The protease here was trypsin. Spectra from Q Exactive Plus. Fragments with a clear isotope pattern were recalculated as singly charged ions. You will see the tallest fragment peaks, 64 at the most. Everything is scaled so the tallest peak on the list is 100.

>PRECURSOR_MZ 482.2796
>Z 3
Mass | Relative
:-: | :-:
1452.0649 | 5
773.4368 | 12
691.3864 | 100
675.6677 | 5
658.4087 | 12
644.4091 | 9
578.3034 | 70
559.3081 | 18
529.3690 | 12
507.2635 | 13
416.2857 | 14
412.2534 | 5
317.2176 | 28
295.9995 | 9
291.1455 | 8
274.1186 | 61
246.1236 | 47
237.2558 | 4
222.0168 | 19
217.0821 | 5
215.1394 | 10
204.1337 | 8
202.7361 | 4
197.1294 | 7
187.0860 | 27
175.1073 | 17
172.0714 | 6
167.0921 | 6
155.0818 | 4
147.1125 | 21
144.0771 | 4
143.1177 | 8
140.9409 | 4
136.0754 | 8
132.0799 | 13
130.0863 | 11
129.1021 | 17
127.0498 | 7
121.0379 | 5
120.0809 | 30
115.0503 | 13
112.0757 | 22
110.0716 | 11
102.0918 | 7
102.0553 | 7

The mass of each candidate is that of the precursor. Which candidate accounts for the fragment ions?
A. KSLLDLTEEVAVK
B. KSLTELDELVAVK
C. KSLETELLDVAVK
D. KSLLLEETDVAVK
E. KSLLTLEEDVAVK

It's B: KSLTELDELVAVK. Totals of matched b and y ions: 3 for A, 7 for B, 5 for C, 3 for D and 3 for E.

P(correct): 99%
Annotation:
- y3, 317.2176
- y1, 147.1125
- b5, 559.3081
- y1-H2O, 129.1021
- y4, 416.2857
- y5, 529.3690
- y7, 773.4368
- y6, 658.4087
- y1-NH3, 130.0863
- imm E, 102.0553
- b4-H2O, 412.2534